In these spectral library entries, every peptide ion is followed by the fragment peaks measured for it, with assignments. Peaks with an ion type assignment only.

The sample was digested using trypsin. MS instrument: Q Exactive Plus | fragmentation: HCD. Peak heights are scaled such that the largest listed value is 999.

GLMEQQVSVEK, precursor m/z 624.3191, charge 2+
101.071=169 (imm. Q),102.055=133 (imm. E),104.053=999 (imm. M),129.102=617 (y1-H2O),130.086=275 (y1-NH3),143.117=665 (a2),
147.112=491 (y1),159.112=48 (internal-VS-CO),169.096=52 (internal-VS-H2O),171.112=285 (b2),187.106=79 (internal-VS),233.094=164 (internal-ME-CO),
240.095=98 (internal-EQ-H2O),258.108=59 (internal-EQ),258.144=216 (y2-H2O),261.089=227 (internal-ME),276.154=184 (y2),302.151=87 (b3),
368.153=93 (internal-EQQ-H2O),375.222=84 (y3),386.165=50 (internal-EQQ),389.147=57 (internal-MEQ),462.254=458 (y4),561.322=192 (y5),
672.357=114 (y6-NH3),689.382=196 (y6),799.423=64 (y7-H2O),800.415=231 (y7-NH3),817.438=236 (y7),928.463=91 (y8-H2O),
946.478=345 (y8),1077.523=192 (y9)
Confidence: 0.99

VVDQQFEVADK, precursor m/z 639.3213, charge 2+
101.071=59 (imm. Q),102.055=40 (imm. E),120.080=78 (imm. F),129.102=283 (y1-H2O),130.086=96 (y1-NH3),147.112=187 (y1),
171.148=999 (a2),187.070=22 (internal-AD),199.143=242 (b2),216.096=53 (internal-DQ-CO),244.091=168 (internal-DQ),244.129=22 (y2-H2O),
262.138=102 (y2),277.117=28 (internal-FE),333.175=164 (y3),343.159=54 (internal-VDQ),372.148=99 (internal-DQQ),376.185=20 (internal-FEV),
405.173=55 (internal-QFE),432.243=166 (y4),473.732=27 (y8-H2O^2),504.244=28 (internal-QFEV),519.217=43 (internal-DQQF),543.277=38 (y5-H2O),
561.284=130 (y5),589.783=29 (y10^2),708.351=211 (y6),818.393=64 (y7-H2O),819.383=119 (y7-NH3),836.409=171 (y7),
947.437=55 (y8-NH3),964.466=70 (y8),1061.473=22 (y9-H2O),1062.467=50 (y9-NH3),1079.493=455 (y9),1178.562=30 (y10)
Confidence: 0.99

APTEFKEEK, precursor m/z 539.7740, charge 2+
84.081=840 (imm. K-NH3),120.081=179 (imm. F),129.102=999 (y1-H2O),130.087=267 (y1-NH3),141.102=661 (a2),147.113=523 (y1),
169.097=489 (b2),258.145=164 (y2-H2O),276.155=167 (y2),405.204=131 (y3),495.250=225 (y8-H2O^2),504.256=923 (y8^2),
680.358=206 (y5),809.398=233 (y6),910.446=696 (y7)
Confidence: 0.99

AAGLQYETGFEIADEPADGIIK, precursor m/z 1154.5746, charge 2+
200.101=551 (b3),242.148=443 (internal-AGL),244.091=406 (internal-ADG),260.195=660 (y2),430.299=663 (y4),545.326=419 (y5),
713.420=999 (y7),957.488=464 (y9),1028.525=875 (y10),1110.525=529 (y21-NH3^2),1474.726=495 (y14),1575.777=456 (y15),
1704.815=474 (y16),1867.879=450 (y17)
Confidence: 0.99

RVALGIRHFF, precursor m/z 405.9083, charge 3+
86.096=153 (imm. L/I),110.071=198 (imm. H),112.086=28 (imm. R-NH3),120.080=999 (b2-NH3^2),166.085=97 (y1),256.175=14 (b2),
285.132=12 (internal-HF),299.216=20 (a3),313.152=36 (y2),327.211=102 (b3),375.241=11 (b7-NH3^2),383.753=284 (b7^2),
412.298=12 (a4),440.296=16 (b4),443.769=46 (b8-NH3^2),452.282=193 (b8^2),497.316=46 (b5),525.816=35 (b9^2),
582.405=18 (a6),606.309=19 (y4),610.399=34 (b6),749.474=26 (b7-NH3),766.498=60 (b7),776.413=35 (y6)
Confidence: 0.99